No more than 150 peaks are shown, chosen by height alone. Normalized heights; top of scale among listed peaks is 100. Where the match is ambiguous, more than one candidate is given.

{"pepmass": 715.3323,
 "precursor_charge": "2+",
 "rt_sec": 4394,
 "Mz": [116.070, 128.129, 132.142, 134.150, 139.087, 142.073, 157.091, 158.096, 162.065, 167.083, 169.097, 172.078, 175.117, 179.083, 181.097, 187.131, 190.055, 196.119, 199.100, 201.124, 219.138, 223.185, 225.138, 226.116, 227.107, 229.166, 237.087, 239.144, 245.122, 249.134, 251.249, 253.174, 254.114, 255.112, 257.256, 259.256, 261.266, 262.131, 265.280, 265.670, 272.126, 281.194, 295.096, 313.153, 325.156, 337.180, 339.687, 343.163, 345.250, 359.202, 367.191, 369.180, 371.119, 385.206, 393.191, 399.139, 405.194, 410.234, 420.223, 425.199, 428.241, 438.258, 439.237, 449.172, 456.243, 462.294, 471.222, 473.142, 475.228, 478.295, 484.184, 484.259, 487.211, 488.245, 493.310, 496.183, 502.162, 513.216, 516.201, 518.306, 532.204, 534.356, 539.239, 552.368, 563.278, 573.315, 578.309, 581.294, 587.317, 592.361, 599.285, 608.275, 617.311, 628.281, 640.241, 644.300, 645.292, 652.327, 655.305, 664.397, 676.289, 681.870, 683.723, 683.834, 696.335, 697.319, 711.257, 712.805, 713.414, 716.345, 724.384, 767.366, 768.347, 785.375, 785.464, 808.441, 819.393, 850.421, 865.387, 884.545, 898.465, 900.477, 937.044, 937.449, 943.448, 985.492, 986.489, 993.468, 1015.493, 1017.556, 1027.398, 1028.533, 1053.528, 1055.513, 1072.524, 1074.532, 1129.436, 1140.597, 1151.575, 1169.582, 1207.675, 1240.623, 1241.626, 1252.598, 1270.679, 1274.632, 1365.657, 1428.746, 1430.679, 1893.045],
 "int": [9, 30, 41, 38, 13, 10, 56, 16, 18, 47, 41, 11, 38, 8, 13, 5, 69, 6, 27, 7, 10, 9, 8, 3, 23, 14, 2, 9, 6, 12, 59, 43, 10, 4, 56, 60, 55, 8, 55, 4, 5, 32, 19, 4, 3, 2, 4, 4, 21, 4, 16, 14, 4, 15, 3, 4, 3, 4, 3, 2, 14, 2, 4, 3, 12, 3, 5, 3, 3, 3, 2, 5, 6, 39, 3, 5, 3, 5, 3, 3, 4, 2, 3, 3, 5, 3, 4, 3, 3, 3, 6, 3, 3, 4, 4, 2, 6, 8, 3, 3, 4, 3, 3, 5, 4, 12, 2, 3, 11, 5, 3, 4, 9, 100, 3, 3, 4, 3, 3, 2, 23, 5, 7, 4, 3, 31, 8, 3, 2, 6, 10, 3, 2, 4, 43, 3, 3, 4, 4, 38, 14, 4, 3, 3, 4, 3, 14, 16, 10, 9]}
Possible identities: {"(ac)-M(ox)APSSLAPEPESR": "almost certain"}
Modifications: acetylation on the N-terminus and oxidation on M1
Molecular formula: C59H96N16O23S
Calculated monoisotopic mass: 1428.6555 Da
Precursor error: -3.8 ppm
Share of listed intensity explained: 34%
Bond coverage: 8 of 12
Precursor neutral mass: 1428.650 Da
Residues the ladder does not order: A7-E9, P10-S12
Matched peaks: 128.129 reporter | 132.142 reporter | 134.150 reporter | 175.117 y1 | 190.055 b1 | 245.122 y2-NH3 | 343.163 int. APSS | 385.206 int. PSSL | 393.191 y7++ | 456.243 int. PSSLA | 471.222 y4-NH3 | 488.245 y4 | 532.204 b5 | 581.294 b6-CH4SO | 599.285 y5-H2O | 645.292 b6 | 652.327 b7-CH4SO | 696.335 y6-H2O | 697.319 y6-NH3 | 767.366 y7-H2O | 768.347 y7-NH3 | 785.375 y7 | 898.465 y8 | 985.492 y9 | 986.489 y9 iso1 | 1055.513 y10-NH3 | 1072.524 y10 | 1151.575 y11-H2O | 1169.582 y11 | 1240.623 y12 | 1241.626 y12 iso1

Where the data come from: Organism: Cricetulus griseus. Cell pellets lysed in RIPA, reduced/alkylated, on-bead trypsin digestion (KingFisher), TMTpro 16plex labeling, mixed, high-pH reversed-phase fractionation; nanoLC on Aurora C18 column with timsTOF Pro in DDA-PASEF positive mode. Conditions of this sample: run type: fraction series; strain: CHO-K1 GS; material: cells; extract: tryptic peptides, high pH reversed-phase fraction; fraction: fraction 1. enzyme=trypsin. Instrument for these spectra: timsTOF Pro.